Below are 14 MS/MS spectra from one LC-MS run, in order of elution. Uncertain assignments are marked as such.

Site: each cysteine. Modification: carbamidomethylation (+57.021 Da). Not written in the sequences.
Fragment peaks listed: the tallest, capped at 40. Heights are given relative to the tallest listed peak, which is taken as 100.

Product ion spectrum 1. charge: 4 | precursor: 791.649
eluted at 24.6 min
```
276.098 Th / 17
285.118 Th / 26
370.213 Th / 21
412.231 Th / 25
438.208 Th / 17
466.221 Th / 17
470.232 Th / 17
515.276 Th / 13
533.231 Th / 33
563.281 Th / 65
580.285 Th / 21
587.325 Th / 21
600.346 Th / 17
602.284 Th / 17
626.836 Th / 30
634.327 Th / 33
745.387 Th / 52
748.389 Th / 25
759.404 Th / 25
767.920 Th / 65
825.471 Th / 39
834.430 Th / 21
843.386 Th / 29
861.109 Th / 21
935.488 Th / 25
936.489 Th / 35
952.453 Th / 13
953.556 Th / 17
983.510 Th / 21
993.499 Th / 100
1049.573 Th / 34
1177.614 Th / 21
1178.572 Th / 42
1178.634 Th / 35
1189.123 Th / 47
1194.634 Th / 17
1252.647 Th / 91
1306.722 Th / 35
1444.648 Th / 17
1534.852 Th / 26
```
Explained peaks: no ion series assigned
First choice: unassigned

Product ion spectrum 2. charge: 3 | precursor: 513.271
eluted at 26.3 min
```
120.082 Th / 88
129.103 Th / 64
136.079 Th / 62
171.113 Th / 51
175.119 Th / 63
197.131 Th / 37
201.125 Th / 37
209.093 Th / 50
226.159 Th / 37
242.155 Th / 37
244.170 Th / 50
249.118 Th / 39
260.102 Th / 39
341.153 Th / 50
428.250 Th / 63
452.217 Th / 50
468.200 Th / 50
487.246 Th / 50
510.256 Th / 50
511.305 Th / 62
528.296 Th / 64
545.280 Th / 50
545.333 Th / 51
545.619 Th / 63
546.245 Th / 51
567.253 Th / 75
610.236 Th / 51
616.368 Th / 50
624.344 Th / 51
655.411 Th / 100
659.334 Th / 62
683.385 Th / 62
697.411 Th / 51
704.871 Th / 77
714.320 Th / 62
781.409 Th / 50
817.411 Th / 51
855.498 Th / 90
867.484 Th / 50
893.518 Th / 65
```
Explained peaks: no ion series assigned
First choice: unassigned

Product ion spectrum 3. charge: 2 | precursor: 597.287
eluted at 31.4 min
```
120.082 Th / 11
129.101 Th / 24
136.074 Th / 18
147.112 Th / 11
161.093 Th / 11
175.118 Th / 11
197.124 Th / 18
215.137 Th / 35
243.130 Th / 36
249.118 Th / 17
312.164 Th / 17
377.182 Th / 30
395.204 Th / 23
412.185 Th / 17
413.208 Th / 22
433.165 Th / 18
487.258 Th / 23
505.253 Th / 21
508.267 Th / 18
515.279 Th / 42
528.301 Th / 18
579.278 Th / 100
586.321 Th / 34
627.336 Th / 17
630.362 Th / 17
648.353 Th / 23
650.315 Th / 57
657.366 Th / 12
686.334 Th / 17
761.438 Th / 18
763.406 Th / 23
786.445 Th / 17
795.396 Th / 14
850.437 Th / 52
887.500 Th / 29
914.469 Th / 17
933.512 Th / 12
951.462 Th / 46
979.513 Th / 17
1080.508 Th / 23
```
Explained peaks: no ion series assigned
First choice: none found

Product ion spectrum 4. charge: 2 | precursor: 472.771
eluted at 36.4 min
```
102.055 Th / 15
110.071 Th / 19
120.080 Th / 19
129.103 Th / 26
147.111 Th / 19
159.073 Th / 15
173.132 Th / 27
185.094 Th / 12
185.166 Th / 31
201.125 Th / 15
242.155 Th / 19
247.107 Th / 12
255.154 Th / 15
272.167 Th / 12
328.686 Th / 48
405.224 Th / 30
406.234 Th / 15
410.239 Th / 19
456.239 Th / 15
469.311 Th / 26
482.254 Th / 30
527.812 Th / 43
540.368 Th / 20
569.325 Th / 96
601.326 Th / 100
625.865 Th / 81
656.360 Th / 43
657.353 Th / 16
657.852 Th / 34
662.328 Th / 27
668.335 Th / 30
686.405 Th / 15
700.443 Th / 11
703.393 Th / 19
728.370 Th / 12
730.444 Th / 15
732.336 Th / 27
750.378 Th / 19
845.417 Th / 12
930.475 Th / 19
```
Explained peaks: no ion series assigned
First choice: unknown

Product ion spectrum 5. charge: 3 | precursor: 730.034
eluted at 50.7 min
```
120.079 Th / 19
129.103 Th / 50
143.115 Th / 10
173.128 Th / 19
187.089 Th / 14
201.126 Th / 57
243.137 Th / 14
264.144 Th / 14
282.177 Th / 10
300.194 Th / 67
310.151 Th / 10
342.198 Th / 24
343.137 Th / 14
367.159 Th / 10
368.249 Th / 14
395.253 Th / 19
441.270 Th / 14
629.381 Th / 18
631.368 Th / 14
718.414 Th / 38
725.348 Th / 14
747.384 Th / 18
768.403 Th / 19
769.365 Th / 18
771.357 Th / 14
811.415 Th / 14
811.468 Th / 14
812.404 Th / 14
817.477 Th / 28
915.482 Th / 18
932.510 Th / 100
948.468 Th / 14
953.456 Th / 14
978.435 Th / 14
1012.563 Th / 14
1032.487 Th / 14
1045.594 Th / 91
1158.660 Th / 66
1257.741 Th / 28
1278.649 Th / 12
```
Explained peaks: 932.510 (b7), 120.079 (b2-H2O 2+), 915.482 (b7-NH3), 1032.487 (y9)
First choice: KQFPRFQSHSPVESETQR [55%]

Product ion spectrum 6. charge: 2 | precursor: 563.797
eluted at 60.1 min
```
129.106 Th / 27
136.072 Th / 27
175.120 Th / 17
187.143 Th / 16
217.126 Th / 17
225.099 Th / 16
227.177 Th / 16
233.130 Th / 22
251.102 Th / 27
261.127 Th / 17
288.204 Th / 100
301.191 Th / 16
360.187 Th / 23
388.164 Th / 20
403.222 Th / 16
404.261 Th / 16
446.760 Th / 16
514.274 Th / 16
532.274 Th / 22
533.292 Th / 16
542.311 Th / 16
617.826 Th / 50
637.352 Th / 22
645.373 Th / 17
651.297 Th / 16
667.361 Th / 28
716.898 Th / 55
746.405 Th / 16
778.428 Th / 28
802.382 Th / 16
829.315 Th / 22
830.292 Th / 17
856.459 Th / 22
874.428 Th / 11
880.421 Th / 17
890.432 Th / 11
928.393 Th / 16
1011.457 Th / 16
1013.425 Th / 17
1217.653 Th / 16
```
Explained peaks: no ion series assigned
First choice: unassigned

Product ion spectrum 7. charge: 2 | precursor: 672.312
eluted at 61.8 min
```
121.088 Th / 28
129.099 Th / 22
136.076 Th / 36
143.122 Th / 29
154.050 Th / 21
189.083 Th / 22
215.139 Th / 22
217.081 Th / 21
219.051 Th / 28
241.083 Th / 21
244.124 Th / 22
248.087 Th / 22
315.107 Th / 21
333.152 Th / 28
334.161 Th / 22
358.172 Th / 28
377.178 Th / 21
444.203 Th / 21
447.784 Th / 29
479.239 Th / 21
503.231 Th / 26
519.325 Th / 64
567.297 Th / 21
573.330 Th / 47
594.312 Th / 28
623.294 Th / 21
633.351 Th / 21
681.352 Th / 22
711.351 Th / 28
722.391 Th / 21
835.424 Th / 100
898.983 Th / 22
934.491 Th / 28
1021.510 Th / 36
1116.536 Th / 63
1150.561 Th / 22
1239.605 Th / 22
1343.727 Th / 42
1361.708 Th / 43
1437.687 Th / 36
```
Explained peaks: no ion series assigned
First choice: unknown

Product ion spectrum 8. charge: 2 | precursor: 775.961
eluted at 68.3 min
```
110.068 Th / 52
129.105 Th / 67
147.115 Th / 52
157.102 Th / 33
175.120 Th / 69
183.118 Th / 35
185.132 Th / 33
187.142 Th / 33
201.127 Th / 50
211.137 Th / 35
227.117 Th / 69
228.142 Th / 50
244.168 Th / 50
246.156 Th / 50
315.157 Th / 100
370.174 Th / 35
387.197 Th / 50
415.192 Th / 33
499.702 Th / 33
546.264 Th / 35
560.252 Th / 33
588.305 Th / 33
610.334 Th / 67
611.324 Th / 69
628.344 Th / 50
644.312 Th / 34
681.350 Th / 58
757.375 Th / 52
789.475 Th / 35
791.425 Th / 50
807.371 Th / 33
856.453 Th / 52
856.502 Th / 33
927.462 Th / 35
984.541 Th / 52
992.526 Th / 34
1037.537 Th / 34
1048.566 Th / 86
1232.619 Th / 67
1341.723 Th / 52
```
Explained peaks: no ion series assigned
First choice: none found

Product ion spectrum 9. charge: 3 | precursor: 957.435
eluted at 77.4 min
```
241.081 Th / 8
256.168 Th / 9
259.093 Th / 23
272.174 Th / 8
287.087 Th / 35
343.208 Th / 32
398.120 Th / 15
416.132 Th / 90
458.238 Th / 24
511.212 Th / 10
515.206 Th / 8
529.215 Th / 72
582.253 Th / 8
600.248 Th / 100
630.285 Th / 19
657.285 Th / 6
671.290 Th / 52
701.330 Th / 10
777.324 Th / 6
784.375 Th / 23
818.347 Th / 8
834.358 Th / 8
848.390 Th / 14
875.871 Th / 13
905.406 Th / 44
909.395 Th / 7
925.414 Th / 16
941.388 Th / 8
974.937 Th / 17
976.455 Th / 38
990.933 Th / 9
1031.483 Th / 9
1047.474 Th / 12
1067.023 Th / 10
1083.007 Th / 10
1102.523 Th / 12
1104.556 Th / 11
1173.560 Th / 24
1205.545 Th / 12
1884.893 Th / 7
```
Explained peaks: 976.455 (b19-H2O 2+), 1173.560 (b11), 458.238 (y4), 1205.545 (y23 2+), 990.933 (y19 2+), 272.174 (y2)
First choice: M[Oxidation]LAEGRESPVSTVAHADSDQGEEEGPR [45%]

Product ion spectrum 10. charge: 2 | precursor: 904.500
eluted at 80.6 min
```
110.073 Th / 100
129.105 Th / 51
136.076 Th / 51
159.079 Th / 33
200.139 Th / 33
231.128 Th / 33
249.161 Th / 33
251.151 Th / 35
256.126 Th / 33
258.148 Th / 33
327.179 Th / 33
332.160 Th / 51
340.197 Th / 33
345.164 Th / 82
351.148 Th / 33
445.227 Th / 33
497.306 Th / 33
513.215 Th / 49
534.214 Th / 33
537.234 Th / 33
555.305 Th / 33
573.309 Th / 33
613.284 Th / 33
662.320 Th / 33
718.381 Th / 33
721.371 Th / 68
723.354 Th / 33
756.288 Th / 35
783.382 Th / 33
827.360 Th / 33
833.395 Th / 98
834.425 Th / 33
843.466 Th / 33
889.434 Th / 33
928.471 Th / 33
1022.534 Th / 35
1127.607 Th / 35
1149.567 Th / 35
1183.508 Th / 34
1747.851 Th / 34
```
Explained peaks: no ion series assigned
First choice: no reliable match

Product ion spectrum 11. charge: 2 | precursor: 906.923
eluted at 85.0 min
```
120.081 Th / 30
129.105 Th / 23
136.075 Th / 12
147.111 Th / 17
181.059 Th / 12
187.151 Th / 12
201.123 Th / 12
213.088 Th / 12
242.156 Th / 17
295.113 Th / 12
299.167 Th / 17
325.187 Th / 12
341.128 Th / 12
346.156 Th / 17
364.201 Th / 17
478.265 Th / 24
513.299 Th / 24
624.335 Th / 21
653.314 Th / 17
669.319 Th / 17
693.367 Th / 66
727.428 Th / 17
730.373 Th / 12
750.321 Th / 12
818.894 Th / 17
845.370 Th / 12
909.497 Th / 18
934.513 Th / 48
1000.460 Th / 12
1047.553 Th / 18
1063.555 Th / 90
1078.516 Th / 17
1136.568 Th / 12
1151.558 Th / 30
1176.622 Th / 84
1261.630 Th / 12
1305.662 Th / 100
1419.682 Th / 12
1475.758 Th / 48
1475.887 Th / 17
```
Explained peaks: no ion series assigned
First choice: none found

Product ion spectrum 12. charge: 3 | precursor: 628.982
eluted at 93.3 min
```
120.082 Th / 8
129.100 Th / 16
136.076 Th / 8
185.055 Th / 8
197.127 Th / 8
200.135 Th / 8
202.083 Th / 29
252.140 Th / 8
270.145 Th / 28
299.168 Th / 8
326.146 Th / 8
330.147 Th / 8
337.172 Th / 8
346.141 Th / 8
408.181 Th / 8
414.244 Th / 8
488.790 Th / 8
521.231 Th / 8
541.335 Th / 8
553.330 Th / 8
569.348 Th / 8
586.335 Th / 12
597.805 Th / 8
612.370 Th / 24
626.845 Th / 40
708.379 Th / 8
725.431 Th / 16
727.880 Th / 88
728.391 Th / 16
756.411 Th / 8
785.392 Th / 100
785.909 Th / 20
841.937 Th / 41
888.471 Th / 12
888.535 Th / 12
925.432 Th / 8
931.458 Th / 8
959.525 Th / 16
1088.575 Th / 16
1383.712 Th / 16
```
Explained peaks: no ion series assigned
First choice: no confident match

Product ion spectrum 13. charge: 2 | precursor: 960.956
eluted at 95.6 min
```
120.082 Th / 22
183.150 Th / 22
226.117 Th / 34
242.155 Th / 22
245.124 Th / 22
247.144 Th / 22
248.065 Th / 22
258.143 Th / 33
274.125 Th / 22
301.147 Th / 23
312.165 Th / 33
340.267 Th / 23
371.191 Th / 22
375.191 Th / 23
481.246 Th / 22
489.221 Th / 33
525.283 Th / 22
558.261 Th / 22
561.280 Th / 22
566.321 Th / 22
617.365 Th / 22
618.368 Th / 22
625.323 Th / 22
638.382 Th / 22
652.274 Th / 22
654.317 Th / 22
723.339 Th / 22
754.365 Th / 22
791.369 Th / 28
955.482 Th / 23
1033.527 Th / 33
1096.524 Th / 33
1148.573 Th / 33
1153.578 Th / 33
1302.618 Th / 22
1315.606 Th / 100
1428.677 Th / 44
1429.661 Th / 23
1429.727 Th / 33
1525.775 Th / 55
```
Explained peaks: no ion series assigned
First choice: unassigned

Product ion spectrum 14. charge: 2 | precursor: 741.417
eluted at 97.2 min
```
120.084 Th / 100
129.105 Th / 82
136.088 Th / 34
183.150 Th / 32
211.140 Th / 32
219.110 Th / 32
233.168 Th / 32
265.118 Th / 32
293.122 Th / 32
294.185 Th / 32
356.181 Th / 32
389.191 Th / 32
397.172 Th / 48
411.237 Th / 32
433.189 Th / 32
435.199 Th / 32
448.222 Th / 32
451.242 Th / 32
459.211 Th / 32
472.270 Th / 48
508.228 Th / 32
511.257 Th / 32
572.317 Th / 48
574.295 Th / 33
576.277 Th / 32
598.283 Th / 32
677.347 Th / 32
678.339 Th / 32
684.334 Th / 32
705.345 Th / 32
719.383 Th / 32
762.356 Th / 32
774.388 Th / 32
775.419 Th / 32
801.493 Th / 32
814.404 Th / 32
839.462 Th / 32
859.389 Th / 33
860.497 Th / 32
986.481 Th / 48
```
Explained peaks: no ion series assigned
First choice: no peptide assigned

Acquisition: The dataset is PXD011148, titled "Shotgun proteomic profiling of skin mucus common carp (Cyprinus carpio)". The sample was sourced from Cyprinus carpio. The study examines how common carp skin mucus proteins change after exposure to the ciliate parasite Ichthyophthirius multifiliis. Fish were exposed by cohabitation with naturally infected gourami, and their skin mucus was sampled at 1 and 9 days post-exposure, alongside non-exposed controls (3 fish per group). The proteins had been digested by trypsin. The spectra were recorded on TripleTOF 5600.